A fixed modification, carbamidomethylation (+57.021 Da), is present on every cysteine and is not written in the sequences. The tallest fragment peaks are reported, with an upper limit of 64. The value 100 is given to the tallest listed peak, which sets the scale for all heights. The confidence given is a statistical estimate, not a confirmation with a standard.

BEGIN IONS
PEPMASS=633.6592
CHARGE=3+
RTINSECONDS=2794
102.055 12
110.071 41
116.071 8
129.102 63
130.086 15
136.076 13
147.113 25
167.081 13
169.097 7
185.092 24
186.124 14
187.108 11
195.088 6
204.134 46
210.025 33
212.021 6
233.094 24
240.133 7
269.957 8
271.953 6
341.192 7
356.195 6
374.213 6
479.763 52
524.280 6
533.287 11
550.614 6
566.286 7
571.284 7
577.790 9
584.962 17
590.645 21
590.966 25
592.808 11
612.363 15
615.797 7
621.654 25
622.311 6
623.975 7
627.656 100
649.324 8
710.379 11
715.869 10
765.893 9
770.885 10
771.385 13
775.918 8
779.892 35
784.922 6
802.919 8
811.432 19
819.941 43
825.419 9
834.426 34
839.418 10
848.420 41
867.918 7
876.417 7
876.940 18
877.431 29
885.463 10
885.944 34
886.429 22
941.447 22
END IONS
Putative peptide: EMANLRPEGRLYQHGK [firm]
PTMs: none; Formula: C81H131N27O24S; Monoisotopic mass: 1897.9581 Da; Precursor error: -1.2 ppm; Intensity explained: 62%; Cleavages seen: 9 of 15; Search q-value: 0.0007; From protein: Rab3 GTPase-activating protein catalytic subunit (RAB3GAP1, Q15042); Residues whose order the peaks leave open: A3-R6, P7-E8, G9-R10, L11-Y12
Fragment matches: 102.055 a1+, 110.071 H immonium, 129.102 y1-H2O+, 130.086 y1-NH3+, 136.076 Y immonium, 147.113 y1+, 186.124 y2-H2O+, 187.108 y2-NH3+, 195.088 int. HG, 204.134 y2+, 233.094 a2+, 341.192 y3+, 479.763 y8++, 577.790 b10++, 590.645 y15+++, 592.808 y10++, 627.656 p-H2O+++, 715.869 b12++, 770.885 b13-H2O++, 771.385 b13-NH3++, 775.918 y13-NH3++, 779.892 b13++, 811.432 y14-NH3++, 819.941 y14++, 839.418 b14-H2O++, 848.420 b14++, 867.918 b15-H2O++, 876.940 b15++, 885.463 y15++, 941.447 b8+

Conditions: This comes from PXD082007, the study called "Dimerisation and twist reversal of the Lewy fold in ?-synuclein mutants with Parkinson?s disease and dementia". The sample was prepared from Homo sapiens. Recorded for this sample: material: brain; extract: sarkosyl-insoluble fraction; clinical group: Parkinson's disease; method: label-free LC-MS/MS, Q Exactive Plus. The protease here was trypsin. The method of fragmentation was HCD.